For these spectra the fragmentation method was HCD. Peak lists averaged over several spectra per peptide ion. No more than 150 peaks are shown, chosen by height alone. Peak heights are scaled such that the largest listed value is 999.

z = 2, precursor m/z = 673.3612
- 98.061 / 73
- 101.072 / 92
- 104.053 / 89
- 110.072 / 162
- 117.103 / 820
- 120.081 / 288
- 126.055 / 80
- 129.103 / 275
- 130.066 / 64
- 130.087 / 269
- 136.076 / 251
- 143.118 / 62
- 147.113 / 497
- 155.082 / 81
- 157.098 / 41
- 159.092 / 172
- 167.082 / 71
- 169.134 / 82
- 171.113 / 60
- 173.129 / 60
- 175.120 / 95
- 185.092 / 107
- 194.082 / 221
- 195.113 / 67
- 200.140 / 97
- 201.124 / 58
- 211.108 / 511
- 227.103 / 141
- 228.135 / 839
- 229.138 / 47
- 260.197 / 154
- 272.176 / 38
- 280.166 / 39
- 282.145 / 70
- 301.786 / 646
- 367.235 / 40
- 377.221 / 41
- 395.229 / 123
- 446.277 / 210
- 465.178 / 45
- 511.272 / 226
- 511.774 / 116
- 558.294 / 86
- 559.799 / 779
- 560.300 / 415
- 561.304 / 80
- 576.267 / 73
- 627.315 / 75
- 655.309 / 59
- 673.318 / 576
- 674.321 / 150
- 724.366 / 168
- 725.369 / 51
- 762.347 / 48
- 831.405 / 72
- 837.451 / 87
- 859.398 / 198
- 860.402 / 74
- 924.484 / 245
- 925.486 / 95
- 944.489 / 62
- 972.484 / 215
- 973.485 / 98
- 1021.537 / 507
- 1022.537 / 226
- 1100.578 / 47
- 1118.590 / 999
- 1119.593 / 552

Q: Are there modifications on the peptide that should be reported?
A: Modifications to report: none.

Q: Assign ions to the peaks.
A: 147.11 [y1 +K], 260.20 [y2 +I], 446.28 [y3 +W], 724.37 [y5 +YD], 837.45 [y6 +I], 924.48 [y7 +S], 1021.54 [y8 +P], 511.27 [y8++], 1118.59 [y9 +P], 559.80 [y9++], 228.14 [b2 +VQ], 129.10 [y1-H2O], 130.09 [y1-NH3], 1100.58 [y9-H2O], 211.11 [b2-NH3], 200.14 [a2], 157.10 [int PS-CO], 167.08 [int PS-H2O], 173.13 [int SI-CO], 185.09 [int PS], 195.11 [int PP], 201.12 [int SI], 282.15 [int PPS], 395.23 [int PPSI], 465.18 [int YDW], 558.29 [int PPSIY], 576.27 [int PSIYD], 673.32 [int PPSIYD], 762.35 [int PSIYDW], 101.07 [imm(Q)], 136.08 [imm(Y)], 159.09 [imm(W)], 229.14 [b2 isotope], 511.77 [y8++ isotope], 560.30 [y9++ isotope], 674.32 [int PPSIYD isotope], 725.37 [y5 isotope], 925.49 [y7 isotope], 1022.54 [y8 isotope], 1119.59 [y9 isotope]

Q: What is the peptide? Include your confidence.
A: VQPPSIYDWIK
Confidence in the match: 99%

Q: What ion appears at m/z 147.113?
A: The signal at m/z 147.113 corresponds to y1, namely the last residue (K), charge 1+.